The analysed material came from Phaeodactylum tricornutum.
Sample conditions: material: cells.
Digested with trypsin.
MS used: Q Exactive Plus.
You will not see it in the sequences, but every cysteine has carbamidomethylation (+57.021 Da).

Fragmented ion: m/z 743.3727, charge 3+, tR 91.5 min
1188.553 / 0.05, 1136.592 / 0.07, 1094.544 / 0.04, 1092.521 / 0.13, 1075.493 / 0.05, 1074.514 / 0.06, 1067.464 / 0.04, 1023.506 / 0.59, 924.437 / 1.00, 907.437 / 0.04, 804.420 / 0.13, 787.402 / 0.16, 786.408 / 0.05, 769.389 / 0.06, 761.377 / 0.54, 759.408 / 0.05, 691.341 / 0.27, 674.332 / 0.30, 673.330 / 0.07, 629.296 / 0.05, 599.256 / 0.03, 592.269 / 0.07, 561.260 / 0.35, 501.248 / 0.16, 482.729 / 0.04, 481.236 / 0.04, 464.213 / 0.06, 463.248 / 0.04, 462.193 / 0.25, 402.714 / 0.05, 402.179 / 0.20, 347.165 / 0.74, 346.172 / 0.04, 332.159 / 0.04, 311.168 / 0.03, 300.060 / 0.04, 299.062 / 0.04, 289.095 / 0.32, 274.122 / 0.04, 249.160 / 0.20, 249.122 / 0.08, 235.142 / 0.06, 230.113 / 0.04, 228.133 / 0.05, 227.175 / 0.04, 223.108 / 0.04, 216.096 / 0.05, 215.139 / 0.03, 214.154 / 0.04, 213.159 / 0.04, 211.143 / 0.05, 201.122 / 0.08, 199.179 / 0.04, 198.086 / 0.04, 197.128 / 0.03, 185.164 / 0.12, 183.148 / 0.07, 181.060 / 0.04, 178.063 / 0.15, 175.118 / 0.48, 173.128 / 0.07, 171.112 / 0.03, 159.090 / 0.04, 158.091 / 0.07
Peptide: FTNTQVICQIVYSLVDGDR (0.99)
Error: +0.9 ppm; Intensity explained: 77%; Bond coverage: 13 of 18; Neutral mass: 2227.096 Da
Peaks accounted for: 175.118: y1+ | 347.165: y3+ | 462.193: y4+ | 561.260: y5+ | 761.377: y7+ | 924.437: y8+ | 1023.506: y9+ | 1136.592: y10+ | 769.389: y13++ | 249.122: b2+ | 464.213: b4+ | 592.269: b5+ | 691.341: b6+ | 804.420: b7+ | 1092.521: b9+ | 158.091: y1-NH3+ | 673.330: b6-H2O+ | 786.408: b7-H2O+ | 787.402: b7-NH3+ | 1075.493: b9-NH3+ | 173.128: int. SL-CO | 185.164: int. VI-CO | 198.086: int. TN-H2O | 201.122: int. SL | 213.159: int. VI | 216.096: int. TN | 228.133: int. QV | 230.113: int. TQ | 274.122: int. IC | 289.095: int. CQ | 402.179: int. ICQ | 501.248: int. QVIC